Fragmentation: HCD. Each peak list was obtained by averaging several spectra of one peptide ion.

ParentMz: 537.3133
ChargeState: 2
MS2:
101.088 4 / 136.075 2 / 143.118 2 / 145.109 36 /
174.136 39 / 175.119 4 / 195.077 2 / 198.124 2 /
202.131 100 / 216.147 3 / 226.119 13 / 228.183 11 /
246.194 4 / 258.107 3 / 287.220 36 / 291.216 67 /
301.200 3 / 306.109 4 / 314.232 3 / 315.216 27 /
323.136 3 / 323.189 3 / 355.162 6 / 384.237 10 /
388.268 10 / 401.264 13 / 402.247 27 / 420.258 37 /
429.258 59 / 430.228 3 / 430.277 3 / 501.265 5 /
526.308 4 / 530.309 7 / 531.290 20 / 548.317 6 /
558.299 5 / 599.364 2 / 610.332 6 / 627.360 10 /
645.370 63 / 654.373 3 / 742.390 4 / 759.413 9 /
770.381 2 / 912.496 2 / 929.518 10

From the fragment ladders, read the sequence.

Precursor: m/z 537.3133; charge: 2+; neutral mass: 1072.612 Da.

y-ion ladder, read starting at the C-terminus, from H2O plus a proton (19.018):
y1 291.216: +272.198 = K(+144.10)
y2 420.258: +129.042 = E
y3 548.317: +128.059 = Q
y4 645.370: +97.053 = P
y5 759.413: +114.043 = N
From the last y ion to the intact peptide (MH+): 314.21 = a mass that would fit A + V, or G + L/I, after taking off the terminal +144.10

b-ion series, N-terminus onward, starting at 1.007 (a proton):
b1 202.131: +201.124 = G with the terminal +144.10
b2 315.216: +113.085 = L/I
b3 429.258: +114.042 = N
b4 526.308: +97.050 = P
b5 654.373: +128.065 = Q
What is left from the last b ion to MH+ less water: 401.24 = a mass that would fit E + K(+144.10)

The matched peptide is [iTRAQ4plex]-GINPQEK[iTRAQ4plex], calculated mass 1072.612 Da. Caveat: nothing in these steps tells L from I.

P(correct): 99%
Identified fragments:
291.22,y1
420.26,y2
548.32,y3
645.37,y4
323.19,y4(2+)
759.41,y5
202.13,b1
315.22,b2
429.26,b3
526.31,b4
654.37,b5
402.25,y2-H2O
530.31,y3-H2O
531.29,y3-NH3
627.36,y4-H2O
742.39,y5-NH3
174.14,a1
287.22,a2
401.26,a3
198.12,internal PQ-CO
226.12,internal PQ
258.11,internal QE
355.16,internal PQE
145.11,cleaved tag